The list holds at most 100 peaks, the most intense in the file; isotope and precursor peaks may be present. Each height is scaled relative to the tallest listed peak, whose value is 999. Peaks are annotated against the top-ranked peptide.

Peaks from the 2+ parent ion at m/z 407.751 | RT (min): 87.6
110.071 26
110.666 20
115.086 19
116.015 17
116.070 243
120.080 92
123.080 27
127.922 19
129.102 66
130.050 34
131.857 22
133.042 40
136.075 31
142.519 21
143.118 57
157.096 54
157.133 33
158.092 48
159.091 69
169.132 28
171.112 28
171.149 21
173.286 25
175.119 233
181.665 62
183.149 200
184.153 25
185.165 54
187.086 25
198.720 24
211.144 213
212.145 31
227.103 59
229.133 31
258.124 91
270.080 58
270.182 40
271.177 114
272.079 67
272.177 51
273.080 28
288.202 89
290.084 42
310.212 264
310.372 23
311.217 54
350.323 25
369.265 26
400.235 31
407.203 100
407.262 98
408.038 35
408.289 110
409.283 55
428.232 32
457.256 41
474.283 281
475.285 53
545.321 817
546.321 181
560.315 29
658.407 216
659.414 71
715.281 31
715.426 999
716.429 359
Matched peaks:
  175.12 y1+
  288.20 y2+
  474.28 y3+
  545.32 y4+
  658.41 y5+
  715.43 y6+
  157.10 b2+
  270.18 b3+
  158.09 y1-NH3+
  271.18 y2-NH3+
  457.26 y3-NH3+
  129.10 a2+
  143.12 int GI-CO
  171.11 int GI
  258.12 int AW
  428.23 int GIAW
  159.09 W immonium
  272.18 y2-NH3+ M+1
  475.29 y3+ M+1
  546.32 y4+ M+1
  659.41 y5+ M+1
  716.43 y6+ M+1
ID: VGIAWLR, 0.99
Mods: none
Explained intensity: 61%
Backbone bonds with an ion: 6 of 6
Order not shown by the fragments: none

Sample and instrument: The sample was prepared from Mycobacterium tuberculosis H37Rv. Digestion of the proteins employed trypsin. Instrument for these spectra: Orbitrap Eclipse.